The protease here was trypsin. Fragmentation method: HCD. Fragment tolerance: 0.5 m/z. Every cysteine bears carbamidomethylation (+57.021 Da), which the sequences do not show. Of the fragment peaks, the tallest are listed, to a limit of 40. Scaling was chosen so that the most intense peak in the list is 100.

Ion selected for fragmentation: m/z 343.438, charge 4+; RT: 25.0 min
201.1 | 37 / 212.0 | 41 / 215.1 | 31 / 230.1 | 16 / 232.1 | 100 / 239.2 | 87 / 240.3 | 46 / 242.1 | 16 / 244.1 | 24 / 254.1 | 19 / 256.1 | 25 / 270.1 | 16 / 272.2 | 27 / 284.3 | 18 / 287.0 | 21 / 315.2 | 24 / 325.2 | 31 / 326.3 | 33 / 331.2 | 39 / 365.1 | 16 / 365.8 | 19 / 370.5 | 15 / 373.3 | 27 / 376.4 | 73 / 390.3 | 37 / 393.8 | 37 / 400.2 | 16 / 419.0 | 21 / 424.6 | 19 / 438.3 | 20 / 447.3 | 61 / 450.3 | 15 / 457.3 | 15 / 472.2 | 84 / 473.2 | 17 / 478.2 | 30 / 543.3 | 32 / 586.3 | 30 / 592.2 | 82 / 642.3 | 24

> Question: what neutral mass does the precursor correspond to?
The calculation (m/z − 1.00728) × 4 returns 1369.723 Da.

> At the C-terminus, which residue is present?
R (arginine).

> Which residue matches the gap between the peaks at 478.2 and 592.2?
Subtraction gives 114.0, which matches the residue mass of asparagine (N) (114.0).

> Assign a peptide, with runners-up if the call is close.
VRTDLGHNFVGR
Match confidence: 0.99

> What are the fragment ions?
232.1 = y2 | 256.1 = b2 | 331.2 = y3 | 365.1 = y6²⁺ | 390.3 = b7²⁺ | 393.8 = y7²⁺ | 438.3 = b8-H2O²⁺ | 447.3 = b8²⁺ | 450.3 = y8²⁺ | 472.2 = b4 | 473.2 = b4 iso1 | 478.2 = y4 | 592.2 = y5 | 642.3 = b6

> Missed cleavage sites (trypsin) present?
1; cleavage was missed after R2.